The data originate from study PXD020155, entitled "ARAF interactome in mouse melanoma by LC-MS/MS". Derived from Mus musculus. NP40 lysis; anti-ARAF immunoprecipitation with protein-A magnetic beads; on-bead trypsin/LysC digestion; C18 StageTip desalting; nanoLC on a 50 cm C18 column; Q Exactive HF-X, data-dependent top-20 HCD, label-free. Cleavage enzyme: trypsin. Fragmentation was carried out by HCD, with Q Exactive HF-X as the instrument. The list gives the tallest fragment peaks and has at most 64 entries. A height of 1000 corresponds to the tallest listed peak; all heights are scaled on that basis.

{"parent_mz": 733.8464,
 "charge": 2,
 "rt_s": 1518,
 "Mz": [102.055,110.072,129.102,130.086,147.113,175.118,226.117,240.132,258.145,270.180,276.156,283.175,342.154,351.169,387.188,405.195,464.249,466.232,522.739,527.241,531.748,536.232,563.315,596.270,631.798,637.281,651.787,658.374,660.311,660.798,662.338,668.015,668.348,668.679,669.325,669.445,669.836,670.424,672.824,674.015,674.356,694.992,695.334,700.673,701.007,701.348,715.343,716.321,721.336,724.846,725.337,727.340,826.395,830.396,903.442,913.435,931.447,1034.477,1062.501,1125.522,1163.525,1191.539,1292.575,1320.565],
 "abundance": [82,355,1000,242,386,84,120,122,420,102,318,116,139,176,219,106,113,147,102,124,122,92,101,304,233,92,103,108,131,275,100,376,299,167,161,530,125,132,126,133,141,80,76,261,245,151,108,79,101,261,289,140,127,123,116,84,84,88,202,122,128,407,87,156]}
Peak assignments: y_1 +K (147.113) | y_2 +E (276.156) | y_3 +E (405.195) | y_4 +M (536.232) | y_5 +T (637.281) | y_9 (1125.522) | y_10 2+ +H (631.798) | y_11 2+ +G (660.311) | b_3 +FGH (342.154) | b_7 (830.396) | b_8 +T (931.447) | b_8 2+ (466.232) | b_9 +M (1062.501) | b_9 2+ (531.748) | b_10 +E (1191.539) | b_10 2+ (596.270) | b_11 +E (1320.565) | b_11 2+ (660.798) | y_1-H2O (129.102) | y_1-NH3 (130.086) | y_2-H2O (258.145) | y_3-H2O (387.188) | b_8-H2O (913.435) | b_9-H2O 2+ (522.739) | b_11-H2O 2+ (651.787) | a_11 (1292.575) | precursor-H2O 2+ (724.846) | precursor-NH3 2+ (725.337) | immonium E (102.055) | immonium H (110.072)
Interpretation: FGHGRFQTMEEK, 99%
PTMs: none
Calculated monoisotopic mass: 1465.6772 Da
Intensity explained: 56%
Backbone bonds with an ion: 8 of 11
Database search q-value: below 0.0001
Protein: Large ribosomal subunit protein uL3 (Rpl3, P27659)
Organism: Mus musculus
Neutral mass: 1465.678 Da